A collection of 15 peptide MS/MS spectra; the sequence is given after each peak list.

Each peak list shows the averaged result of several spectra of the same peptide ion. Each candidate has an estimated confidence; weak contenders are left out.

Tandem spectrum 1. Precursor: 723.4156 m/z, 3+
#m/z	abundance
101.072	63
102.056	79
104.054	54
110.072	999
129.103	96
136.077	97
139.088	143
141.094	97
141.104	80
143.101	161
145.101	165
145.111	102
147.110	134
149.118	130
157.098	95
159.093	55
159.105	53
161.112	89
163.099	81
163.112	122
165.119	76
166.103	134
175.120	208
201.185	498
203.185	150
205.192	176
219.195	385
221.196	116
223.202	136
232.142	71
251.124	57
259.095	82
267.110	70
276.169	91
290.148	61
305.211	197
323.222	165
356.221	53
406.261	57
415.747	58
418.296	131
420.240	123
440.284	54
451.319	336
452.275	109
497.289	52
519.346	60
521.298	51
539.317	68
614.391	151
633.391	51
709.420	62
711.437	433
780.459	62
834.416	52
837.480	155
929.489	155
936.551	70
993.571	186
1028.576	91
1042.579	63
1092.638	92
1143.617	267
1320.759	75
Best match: (itraq8)-FSLGAGVGVVEHPYK(itraq8) - 0.99
Mods: an iTRAQ 8-plex tag on the N-terminus and an iTRAQ 8-plex tag on K15 | Cleavages seen: 11 of 14 | Source protein: MltA-interacting protein (mipA, P0A908) | Protein positions: 26-40 | Organism: Escherichia coli
What each peak is:
mz,ion
102.056,Imm-E
110.072,Imm-H
136.077,Imm-Y
305.211,whole tag
356.221,y3^2
451.319,y1
521.298,b2-18
539.317,b2
614.391,y2
709.420,b4
711.437,y3
780.459,b5
837.480,b6
936.551,b7
993.571,b8
1092.638,b9
1320.759,b11

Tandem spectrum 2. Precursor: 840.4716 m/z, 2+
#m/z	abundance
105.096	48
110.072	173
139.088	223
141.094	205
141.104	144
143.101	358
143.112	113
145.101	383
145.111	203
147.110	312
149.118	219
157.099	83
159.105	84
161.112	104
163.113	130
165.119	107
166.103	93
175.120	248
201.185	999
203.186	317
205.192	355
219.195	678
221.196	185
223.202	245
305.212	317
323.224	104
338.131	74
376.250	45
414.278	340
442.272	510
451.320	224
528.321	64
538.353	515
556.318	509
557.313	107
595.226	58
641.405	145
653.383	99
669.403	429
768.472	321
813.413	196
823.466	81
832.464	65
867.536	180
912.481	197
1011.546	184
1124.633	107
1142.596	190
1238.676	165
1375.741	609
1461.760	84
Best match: (itraq8)-HNIVVC(cam)DSK(itraq8) - 0.99
Mods: an iTRAQ 8-plex tag on the N-terminus, carbamidomethylation on C6 and an iTRAQ 8-plex tag on K9 | Cleavages seen: 8 of 8 | Source protein: NADP-dependent malic enzyme (maeB, P76558) | Protein positions: 214-222 | Organism: Escherichia coli
What each peak is:
mz,ion
110.072,Imm-H
305.212,whole tag
414.278,a1
442.272,b1
451.320,y1
528.321,a2
538.353,y2
556.318,b2
557.313,b2 isotope
641.405,a3
653.383,y3
669.403,b3
768.472,b4
813.413,y4
867.536,b5
912.481,y5
1011.546,y6
1124.633,y7
1142.596,b7
1238.676,y8

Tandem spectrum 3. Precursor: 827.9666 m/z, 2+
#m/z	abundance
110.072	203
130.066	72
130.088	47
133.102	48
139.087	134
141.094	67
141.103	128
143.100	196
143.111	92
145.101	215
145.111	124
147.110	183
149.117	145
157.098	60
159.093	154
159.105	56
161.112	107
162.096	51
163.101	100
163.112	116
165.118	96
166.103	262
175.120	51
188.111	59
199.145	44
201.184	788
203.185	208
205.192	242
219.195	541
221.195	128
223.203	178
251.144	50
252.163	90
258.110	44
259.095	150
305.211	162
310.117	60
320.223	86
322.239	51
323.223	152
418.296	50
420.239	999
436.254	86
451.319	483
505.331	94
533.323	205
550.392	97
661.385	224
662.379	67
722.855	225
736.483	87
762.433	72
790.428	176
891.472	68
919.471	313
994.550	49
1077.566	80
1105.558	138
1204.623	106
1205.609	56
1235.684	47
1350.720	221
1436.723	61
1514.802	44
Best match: (itraq8)-DIQEEWVK(itraq8) - 0.99
Mods: an iTRAQ 8-plex tag on the N-terminus and an iTRAQ 8-plex tag on K8 | Cleavages seen: 7 of 7 | Source protein: 4-hydroxy-3-methylbut-2-enyl diphosphate reductase (ispH, P62623) | Protein positions: 250-257 | Organism: Escherichia coli
What each peak is:
mz,ion
159.093,Imm-W
305.211,whole tag
420.239,b1
451.319,y1
505.331,a2
533.323,b2
550.392,y2
661.385,b3
662.379,b3 isotope
736.483,y3
762.433,a4
790.428,b4
891.472,a5
919.471,b5
994.550,y5
1077.566,a6
1105.558,b6
1204.623,b7
1205.609,b7 isotope
1235.684,y7

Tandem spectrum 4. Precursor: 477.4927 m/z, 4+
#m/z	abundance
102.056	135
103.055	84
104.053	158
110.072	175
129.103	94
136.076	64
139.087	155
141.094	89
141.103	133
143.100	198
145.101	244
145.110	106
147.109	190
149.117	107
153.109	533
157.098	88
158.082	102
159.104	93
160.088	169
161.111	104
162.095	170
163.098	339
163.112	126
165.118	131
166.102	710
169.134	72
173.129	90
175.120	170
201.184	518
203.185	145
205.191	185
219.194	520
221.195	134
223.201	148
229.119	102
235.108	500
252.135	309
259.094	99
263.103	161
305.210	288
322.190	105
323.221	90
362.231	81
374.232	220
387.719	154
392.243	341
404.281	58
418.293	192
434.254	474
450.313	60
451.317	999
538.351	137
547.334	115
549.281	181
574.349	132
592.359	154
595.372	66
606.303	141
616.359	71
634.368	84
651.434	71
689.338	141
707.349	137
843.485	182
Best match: (itraq8)-EDGTIDFDDGSK(itraq8) - 0.99
Mods: an iTRAQ 8-plex tag on the N-terminus and an iTRAQ 8-plex tag on K12 | Cleavages seen: 7 of 11 | Source protein: Phosphoenolpyruvate carboxykinase (ATP) (pckA, P22259) | Protein positions: 317-328 | Organism: Escherichia coli
What each peak is:
mz,ion
102.056,Imm-E
305.210,whole tag
434.254,b1
451.317,y1
538.351,y2
549.281,b2
595.372,y3
606.303,b3
689.338,b4-18
707.349,b4

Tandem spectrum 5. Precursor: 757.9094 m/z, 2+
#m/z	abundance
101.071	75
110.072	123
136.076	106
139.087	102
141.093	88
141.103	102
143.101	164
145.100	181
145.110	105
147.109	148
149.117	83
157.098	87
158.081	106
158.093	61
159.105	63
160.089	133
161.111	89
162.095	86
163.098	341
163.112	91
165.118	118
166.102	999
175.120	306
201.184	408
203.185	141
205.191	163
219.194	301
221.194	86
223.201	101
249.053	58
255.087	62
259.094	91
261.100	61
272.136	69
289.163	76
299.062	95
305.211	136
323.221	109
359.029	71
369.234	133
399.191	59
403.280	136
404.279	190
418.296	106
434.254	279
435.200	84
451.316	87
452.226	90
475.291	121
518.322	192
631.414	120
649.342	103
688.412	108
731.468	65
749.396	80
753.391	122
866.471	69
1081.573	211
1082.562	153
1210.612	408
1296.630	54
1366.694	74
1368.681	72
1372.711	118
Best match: (itraq8)-ESQISTLYGGR - 0.99
Mods: an iTRAQ 8-plex tag on the N-terminus | Cleavages seen: 6 of 10 | Source protein: ATP-dependent zinc metalloprotease FtsH (ftsH, P0AAI3) | Protein positions: 463-473 | Organism: Escherichia coli
What each peak is:
mz,ion
101.071,Imm-Q
136.076,Imm-Y
158.093,y1-17
175.120,y1
272.136,y3-17
289.163,y3
305.211,whole tag
434.254,b1
435.200,y4-17
452.226,y4
649.342,b3
749.396,parent-17^2
753.391,y7
866.471,y8
1081.573,y10
1082.562,y10 isotope

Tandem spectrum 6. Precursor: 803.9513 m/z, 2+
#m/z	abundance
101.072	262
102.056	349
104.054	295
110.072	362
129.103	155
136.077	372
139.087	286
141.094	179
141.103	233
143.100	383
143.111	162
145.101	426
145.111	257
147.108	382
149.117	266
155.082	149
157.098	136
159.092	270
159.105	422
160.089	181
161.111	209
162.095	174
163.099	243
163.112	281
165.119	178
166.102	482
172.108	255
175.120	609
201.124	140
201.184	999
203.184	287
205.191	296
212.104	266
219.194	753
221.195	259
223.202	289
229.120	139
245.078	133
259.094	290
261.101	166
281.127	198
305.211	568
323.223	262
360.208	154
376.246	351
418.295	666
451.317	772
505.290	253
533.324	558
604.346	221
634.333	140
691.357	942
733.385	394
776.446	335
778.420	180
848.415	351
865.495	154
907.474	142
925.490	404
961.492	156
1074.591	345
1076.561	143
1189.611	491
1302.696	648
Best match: (itraq8)-IDLIDEAASSIR - 0.99
Mods: an iTRAQ 8-plex tag on the N-terminus | Cleavages seen: 8 of 11 | Source protein: Chaperone protein ClpB (clpB, P63284) | Protein positions: 391-402 | Organism: Escherichia coli
What each peak is:
mz,ion
102.056,Imm-E
175.120,y1
305.211,whole tag
418.295,b1
533.324,b2
604.346,y6
733.385,y7
848.415,y8
961.492,y9
1074.591,b7
1189.611,y11

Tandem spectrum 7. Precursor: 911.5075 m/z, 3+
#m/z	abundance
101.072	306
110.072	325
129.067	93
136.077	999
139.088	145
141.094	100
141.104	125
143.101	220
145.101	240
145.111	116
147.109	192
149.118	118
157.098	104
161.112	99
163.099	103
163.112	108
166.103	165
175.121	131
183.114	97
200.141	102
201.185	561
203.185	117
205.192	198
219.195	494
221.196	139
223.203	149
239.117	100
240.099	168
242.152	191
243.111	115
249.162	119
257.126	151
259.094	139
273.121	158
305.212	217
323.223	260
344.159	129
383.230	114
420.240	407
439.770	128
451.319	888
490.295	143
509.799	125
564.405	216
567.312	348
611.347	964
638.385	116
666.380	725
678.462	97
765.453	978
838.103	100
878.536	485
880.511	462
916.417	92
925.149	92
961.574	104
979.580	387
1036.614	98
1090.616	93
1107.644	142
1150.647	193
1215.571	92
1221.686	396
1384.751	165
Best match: (itraq8)-DFVVLTGNAYLQQVDSNIK(itraq8) - 0.98
Mods: an iTRAQ 8-plex tag on the N-terminus and an iTRAQ 8-plex tag on K19 | Cleavages seen: 16 of 18 | Source protein: Lipopolysaccharide export system protein LptA (lptA, P0ADV1) | Protein positions: 119-137 | Organism: Escherichia coli
What each peak is:
mz,ion
101.072,Imm-Q
136.077,Imm-Y
242.152,internal LQ
243.111,internal GNA
257.126,internal QQ
273.121,internal TGN
305.212,whole tag
344.159,internal TGNA
420.240,b1
451.319,y1
490.295,y6^2
564.405,y2
567.312,b2
638.385,a3
666.380,b3
678.462,y3
765.453,b4
878.536,b5
880.511,y5
961.574,b6-18
979.580,b6
1036.614,b7
1090.616,y7-17
1107.644,y7
1150.647,b8
1221.686,b9
1384.751,b10

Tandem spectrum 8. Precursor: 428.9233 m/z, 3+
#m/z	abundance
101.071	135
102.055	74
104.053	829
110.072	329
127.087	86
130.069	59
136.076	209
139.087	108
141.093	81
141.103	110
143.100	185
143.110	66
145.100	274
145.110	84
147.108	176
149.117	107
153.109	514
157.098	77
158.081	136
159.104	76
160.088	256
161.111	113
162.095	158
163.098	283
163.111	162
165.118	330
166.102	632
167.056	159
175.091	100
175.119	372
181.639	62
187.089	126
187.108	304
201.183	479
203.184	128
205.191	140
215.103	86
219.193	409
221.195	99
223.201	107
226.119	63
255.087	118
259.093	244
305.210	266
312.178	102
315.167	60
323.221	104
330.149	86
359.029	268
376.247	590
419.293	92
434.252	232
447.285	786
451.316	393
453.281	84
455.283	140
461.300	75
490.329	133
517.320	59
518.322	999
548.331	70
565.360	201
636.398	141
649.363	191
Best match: (itraq8)-AAAMANK(itraq8) - 0.99
Mods: an iTRAQ 8-plex tag on the N-terminus and an iTRAQ 8-plex tag on K7 | Cleavages seen: 6 of 6 | Source protein: Aspartate ammonia-lyase (aspA, P0AC38) | Protein positions: 57-63 | Organism: Escherichia coli
What each peak is:
mz,ion
104.053,Imm-M
305.210,whole tag
376.247,b1
419.293,a2
447.285,b2
451.316,y1
490.329,a3
518.322,b3
548.331,y2-17
565.360,y2
636.398,y3
649.363,b4

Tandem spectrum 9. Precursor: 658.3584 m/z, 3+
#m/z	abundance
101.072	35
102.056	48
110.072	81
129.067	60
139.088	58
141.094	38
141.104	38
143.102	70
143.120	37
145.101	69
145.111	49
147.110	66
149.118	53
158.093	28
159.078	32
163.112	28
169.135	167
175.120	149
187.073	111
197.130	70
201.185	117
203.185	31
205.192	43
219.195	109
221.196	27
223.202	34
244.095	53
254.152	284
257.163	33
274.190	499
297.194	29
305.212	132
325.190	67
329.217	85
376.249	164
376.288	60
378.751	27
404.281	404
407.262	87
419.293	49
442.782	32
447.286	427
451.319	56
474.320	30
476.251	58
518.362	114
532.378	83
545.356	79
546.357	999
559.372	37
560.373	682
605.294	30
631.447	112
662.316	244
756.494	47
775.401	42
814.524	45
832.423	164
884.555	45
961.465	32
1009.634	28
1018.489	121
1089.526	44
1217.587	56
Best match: (itraq8)-AAIPVGAAGEGIGESDVR - 0.99
Mods: an iTRAQ 8-plex tag on the N-terminus | Cleavages seen: 14 of 17 | Source protein: Regulator of ribonuclease activity A (rraA, P0A8R0) | Protein positions: 113-130 | Organism: Escherichia coli
What each peak is:
mz,ion
101.072,internal GA-28
102.056,Imm-E
129.067,internal GA
158.093,y1-17
159.078,internal GE-28
169.135,internal PV-28
175.120,y1
187.073,internal GE
197.130,internal PV
244.095,internal GEG
254.152,internal PVG
257.163,y2-17
274.190,y2
305.212,whole tag
325.190,internal PVGA
376.249,b1
419.293,a2
447.286,b2
476.251,y4
532.378,a3
560.373,b3
605.294,y5
662.316,y6
756.494,b5
775.401,y7
832.423,y8
884.555,b7
961.465,y9
1018.489,y10
1089.526,y11
1217.587,y13

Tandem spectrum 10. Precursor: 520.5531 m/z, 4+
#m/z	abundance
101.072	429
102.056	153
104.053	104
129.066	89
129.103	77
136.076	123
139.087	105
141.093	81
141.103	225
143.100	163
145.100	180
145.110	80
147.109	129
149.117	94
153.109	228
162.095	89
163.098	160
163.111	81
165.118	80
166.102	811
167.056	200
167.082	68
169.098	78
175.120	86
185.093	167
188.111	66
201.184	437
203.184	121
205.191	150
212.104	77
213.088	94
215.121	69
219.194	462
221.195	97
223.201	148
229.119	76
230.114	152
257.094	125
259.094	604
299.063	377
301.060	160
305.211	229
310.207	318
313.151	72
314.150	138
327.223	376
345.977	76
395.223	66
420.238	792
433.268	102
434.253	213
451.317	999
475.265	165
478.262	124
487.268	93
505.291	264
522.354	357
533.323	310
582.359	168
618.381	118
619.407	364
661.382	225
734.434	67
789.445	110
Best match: (itraq8)-DLQQTTQLLDPAK(itraq8) - 0.99
Mods: an iTRAQ 8-plex tag on the N-terminus and an iTRAQ 8-plex tag on K13 | Cleavages seen: 8 of 12 | Source protein: Maltose operon periplasmic protein (malM, P03841) | Protein positions: 167-179 | Organism: Escherichia coli
What each peak is:
mz,ion
101.072,Imm-Q
305.211,whole tag
310.207,y3^2
420.238,b1
451.317,y1
522.354,y2
533.323,b2
619.407,y3
661.382,b3
734.434,y4
789.445,b4

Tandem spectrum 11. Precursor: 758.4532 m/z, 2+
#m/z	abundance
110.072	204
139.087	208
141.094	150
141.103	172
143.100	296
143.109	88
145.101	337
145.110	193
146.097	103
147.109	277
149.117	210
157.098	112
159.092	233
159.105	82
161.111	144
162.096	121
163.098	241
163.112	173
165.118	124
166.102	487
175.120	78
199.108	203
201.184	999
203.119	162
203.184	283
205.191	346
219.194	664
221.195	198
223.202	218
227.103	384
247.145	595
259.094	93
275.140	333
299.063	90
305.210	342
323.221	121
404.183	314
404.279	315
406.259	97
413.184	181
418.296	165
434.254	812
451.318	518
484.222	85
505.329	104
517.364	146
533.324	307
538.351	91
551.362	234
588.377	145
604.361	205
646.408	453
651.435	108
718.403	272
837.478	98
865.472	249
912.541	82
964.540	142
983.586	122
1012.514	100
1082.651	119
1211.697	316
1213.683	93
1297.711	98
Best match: (itraq8)-EVANFVTK(itraq8) - 0.99
Mods: an iTRAQ 8-plex tag on the N-terminus and an iTRAQ 8-plex tag on K8 | Cleavages seen: 7 of 7 | Source protein: Sugar phosphatase YidA (yidA, P0A8Y5) | Protein positions: 246-253 | Organism: Escherichia coli
What each peak is:
mz,ion
305.210,whole tag
406.259,a1
434.254,b1
451.318,y1
505.329,a2
533.324,b2
604.361,b3
651.435,y3
718.403,b4
837.478,a5
865.472,b5
912.541,y5
964.540,b6
983.586,y6
1082.651,y7

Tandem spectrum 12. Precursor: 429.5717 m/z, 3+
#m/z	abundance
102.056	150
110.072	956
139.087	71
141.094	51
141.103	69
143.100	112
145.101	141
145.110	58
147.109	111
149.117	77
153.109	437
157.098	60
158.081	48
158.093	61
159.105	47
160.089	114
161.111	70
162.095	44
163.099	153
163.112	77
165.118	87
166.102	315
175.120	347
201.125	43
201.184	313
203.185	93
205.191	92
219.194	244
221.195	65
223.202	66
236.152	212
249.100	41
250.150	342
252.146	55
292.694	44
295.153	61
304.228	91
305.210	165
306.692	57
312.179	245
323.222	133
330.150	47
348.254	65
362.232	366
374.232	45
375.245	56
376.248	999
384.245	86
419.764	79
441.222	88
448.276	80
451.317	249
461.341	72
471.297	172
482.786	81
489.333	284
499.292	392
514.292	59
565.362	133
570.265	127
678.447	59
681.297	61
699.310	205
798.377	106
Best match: (itraq8)-AIVEEEHR - 0.99
Mods: an iTRAQ 8-plex tag on the N-terminus | Cleavages seen: 7 of 7 | Source protein: Mannonate dehydratase (uxuA, P24215) | Protein positions: 329-336 | Organism: Escherichia coli
What each peak is:
mz,ion
102.056,Imm-E
110.072,Imm-H
158.093,y1-17
175.120,y1
295.153,y2-17
305.210,whole tag
312.179,y2
348.254,a1
376.248,b1
441.222,y3
461.341,a2
489.333,b2
570.265,y4
681.297,y5-18
699.310,y5
798.377,y6

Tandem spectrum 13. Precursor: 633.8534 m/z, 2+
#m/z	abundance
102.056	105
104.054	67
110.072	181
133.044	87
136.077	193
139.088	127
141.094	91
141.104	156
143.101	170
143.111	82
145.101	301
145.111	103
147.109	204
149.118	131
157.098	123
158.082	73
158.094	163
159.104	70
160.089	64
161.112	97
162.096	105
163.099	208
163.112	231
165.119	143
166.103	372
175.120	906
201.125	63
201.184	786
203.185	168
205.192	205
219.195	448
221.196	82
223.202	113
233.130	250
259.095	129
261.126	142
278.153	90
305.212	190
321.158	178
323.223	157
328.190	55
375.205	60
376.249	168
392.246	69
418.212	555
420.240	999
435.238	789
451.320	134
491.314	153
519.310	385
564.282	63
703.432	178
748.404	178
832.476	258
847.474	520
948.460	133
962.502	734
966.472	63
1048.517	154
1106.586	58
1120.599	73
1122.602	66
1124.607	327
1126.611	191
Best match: (itraq8)-DVIAEPYR - 0.99
Mods: an iTRAQ 8-plex tag on the N-terminus | Cleavages seen: 5 of 7 | Source protein: Homoserine kinase (thrB, P00547) | Protein positions: 228-235 | Organism: Escherichia coli
What each peak is:
mz,ion
102.056,Imm-E
136.077,Imm-Y
158.094,y1-17
175.120,y1
233.130,internal PY-28
261.126,internal PY
305.212,whole tag
321.158,y2-17
392.246,a1
418.212,y3-17
420.240,b1
435.238,y3
491.314,a2
519.310,b2
564.282,y4
703.432,b4
748.404,y6
832.476,b5
847.474,y7

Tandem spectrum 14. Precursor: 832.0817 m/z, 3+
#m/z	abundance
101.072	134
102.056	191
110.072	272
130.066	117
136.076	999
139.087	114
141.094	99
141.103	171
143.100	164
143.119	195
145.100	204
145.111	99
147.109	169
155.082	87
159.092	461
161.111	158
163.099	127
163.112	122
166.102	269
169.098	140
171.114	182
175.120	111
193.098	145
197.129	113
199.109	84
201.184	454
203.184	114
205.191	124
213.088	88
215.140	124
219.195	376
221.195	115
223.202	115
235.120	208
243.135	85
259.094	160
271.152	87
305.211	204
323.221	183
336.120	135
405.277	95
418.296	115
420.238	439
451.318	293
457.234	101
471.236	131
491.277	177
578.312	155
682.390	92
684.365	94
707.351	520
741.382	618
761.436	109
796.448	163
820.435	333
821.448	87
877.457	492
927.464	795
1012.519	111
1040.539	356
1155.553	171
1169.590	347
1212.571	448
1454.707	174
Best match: (itraq8)-DASELGYDGIEIWGGRPHAF - 0.99
Mods: an iTRAQ 8-plex tag on the N-terminus | Cleavages seen: 15 of 19 | Source protein: Fructoselysine 3-epimerase (frlC, P45541) | Protein positions: 21-40 | Organism: Escherichia coli
What each peak is:
mz,ion
102.056,Imm-E
110.072,Imm-H
136.076,Imm-Y
143.119,internal LG-28
159.092,Imm-W
171.114,internal LG
215.140,internal EL-28
235.120,internal PH
243.135,internal EL
271.152,internal GGR
305.211,whole tag
336.120,internal GYD
420.238,b1
457.234,internal WGGR
471.236,y4
491.277,b2
578.312,b3
684.365,y6
707.351,b4
741.382,y7
820.435,b5
821.448,b5 isotope
877.457,b6
927.464,y8
1012.519,b16^2
1040.539,b7
1155.553,b8
1169.590,y10
1212.571,b9
1454.707,b11

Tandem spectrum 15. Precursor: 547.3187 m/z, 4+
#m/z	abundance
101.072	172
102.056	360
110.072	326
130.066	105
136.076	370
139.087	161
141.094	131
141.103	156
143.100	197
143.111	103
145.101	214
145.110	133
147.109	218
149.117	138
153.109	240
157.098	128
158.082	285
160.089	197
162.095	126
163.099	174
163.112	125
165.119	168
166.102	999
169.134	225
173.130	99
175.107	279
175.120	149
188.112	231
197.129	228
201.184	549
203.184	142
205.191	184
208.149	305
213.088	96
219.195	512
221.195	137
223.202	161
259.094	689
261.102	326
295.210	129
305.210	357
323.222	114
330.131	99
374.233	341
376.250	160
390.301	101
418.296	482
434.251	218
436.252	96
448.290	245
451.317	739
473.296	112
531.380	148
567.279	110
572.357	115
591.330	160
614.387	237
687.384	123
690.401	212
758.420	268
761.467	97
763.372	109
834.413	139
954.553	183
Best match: (itraq8)-ILTEPN(deam)ASITVQYK(itraq8) - 0.90
Mods: an iTRAQ 8-plex tag on the N-terminus, deamidation on N6 and an iTRAQ 8-plex tag on K14 | Cleavages seen: 5 of 13 | Source protein: ATP-dependent protease ATPase subunit HslU (hslU, P0A6H5) | Protein positions: 343-356 | Organism: Escherichia coli
What each peak is:
mz,ion
101.072,Imm-Q
102.056,Imm-E
136.076,Imm-Y
305.210,whole tag
390.301,a1
418.296,b1
451.317,y1
531.380,b2
614.387,y2
761.467,b4

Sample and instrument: The sample under study is from Escherichia coli. Fragmentation mode: HCD.